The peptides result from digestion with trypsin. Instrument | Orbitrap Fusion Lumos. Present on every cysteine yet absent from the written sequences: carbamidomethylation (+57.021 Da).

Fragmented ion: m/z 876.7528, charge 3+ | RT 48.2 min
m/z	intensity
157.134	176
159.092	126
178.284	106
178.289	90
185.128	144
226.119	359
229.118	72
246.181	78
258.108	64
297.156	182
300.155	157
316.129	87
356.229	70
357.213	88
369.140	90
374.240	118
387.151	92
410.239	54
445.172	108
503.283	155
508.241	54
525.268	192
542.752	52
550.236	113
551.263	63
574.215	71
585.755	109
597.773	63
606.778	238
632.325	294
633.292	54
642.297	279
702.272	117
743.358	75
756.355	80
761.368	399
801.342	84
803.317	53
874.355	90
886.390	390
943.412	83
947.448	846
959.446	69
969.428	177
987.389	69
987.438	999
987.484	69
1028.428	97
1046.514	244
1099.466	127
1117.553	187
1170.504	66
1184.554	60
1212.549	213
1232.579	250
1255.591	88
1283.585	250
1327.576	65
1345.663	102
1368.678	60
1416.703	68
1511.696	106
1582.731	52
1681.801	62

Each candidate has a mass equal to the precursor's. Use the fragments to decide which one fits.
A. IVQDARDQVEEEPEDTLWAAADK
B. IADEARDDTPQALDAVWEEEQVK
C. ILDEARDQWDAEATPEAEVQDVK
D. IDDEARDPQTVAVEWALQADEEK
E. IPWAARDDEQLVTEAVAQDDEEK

IADEARDDTPQALDAVWEEEQVK, labeled B. The counts of b and y ions that match are 0 for A, 24 for B, 1 for C, 1 for D and 0 for E.

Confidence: very strong, 99%
Ion assignments:
| m/z | ion |
|---|---|
| 157.134 | a2+ |
| 159.092 | imm. W |
| 185.128 | b2+ |
| 226.119 | int PQ |
| 229.118 | int LD |
| 246.181 | y2+ |
| 258.108 | int EQ |
| 297.156 | int PQA |
| 300.155 | b3+ |
| 316.129 | int WE |
| 356.229 | y3-H2O+ |
| 357.213 | y3-NH3+ |
| 369.140 | int EEQ-H2O |
| 374.240 | y3+ |
| 387.151 | int EEQ |
| 410.239 | int PQAL |
| 445.172 | int WEE |
| 503.283 | y4+ |
| 525.268 | int PQALD |
| 542.752 | b10++ |
| 574.215 | int WEEE |
| 597.773 | b11-H2O++ |
| 606.778 | b11++ |
| 632.325 | y5+ |
| 633.292 | b12-H2O++ |
| 642.297 | b12++ |
| 743.358 | y6-H2O+ |
| 756.355 | b14++ |
| 761.368 | y6+ |
| 886.390 | b8+ |
| 947.448 | y7+ |
| 959.446 | a9+ |
| 969.428 | b9-H2O+ |
| 987.438 | b9+ |
| 1046.514 | y8+ |
| 1117.553 | y9+ |
| 1184.554 | a11+ |
| 1212.549 | b11+ |
| 1232.579 | y10+ |
| 1255.591 | a12+ |
| 1283.585 | b12+ |
| 1345.663 | y11+ |
| 1416.703 | y12+ |
| 1511.696 | b14+ |
| 1582.731 | b15+ |
| 1681.801 | b16+ |